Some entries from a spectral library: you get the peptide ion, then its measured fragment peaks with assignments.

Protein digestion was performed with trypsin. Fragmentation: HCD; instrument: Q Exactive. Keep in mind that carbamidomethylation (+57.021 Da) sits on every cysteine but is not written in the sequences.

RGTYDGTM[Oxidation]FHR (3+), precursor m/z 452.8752
<pre>
101.07 <16.7>
102.06 <15.8>
104.05 <14.2> [imm(M)]
110.07 <20.8> [imm(H)]
120.08 <32.7> [imm(F)]
129.10 <100.0>
130.09 <18.2>
136.08 <56.2> [imm(Y)]
143.12 <19.2>
147.11 <20.8>
157.10 <18.8>
157.13 <14.4>
159.08 <15.1>
173.09 <15.7>
173.13 <26.9>
175.12 <77.0> [y1]
177.10 <23.6>
186.12 <20.0>
201.12 <25.1>
216.10 <18.2>
229.09 <18.7>
312.18 <19.0> [y2]
401.19 <21.8>
425.54 <24.4>
431.54 <27.2> [parent-CH4SO 3+]
443.20 <21.3>
446.87 <19.1> [parent-H2O 3+]
459.25 <26.0> [y3]
489.28 <20.7>
536.22 <23.9>
540.25 <18.4>
542.28 <18.4> [y4-CH4SO]
564.25 <49.7>
593.27 <25.0> [b5]
650.29 <20.3> [b6]
676.36 <20.5>
689.40 <27.2>
694.40 <22.0>
703.31 <15.9>
733.34 <16.4>
</pre>
ID confidence: secure, 99%